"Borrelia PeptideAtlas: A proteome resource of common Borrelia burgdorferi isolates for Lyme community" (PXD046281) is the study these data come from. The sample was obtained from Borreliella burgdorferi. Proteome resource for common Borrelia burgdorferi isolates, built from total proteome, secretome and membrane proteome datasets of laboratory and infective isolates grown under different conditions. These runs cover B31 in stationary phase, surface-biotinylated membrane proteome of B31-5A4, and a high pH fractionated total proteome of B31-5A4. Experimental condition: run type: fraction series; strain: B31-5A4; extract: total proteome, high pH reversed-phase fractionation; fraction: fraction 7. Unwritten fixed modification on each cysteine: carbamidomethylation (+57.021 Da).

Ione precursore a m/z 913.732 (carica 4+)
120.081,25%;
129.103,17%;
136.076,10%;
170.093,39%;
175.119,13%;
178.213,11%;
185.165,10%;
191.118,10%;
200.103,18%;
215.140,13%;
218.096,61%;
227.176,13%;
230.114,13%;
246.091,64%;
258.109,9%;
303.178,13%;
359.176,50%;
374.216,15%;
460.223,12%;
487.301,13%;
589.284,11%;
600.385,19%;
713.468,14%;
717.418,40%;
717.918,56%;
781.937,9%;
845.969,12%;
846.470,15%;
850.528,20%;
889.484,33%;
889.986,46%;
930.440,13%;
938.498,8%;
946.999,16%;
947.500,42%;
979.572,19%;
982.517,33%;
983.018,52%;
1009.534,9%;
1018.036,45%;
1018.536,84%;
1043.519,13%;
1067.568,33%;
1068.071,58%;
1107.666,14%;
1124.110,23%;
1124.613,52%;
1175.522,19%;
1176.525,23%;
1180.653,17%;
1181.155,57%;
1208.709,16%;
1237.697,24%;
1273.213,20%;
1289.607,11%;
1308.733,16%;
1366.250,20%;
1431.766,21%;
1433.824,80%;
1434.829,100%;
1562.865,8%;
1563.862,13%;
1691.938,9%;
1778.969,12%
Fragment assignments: -
Proposed peptides: no reliable match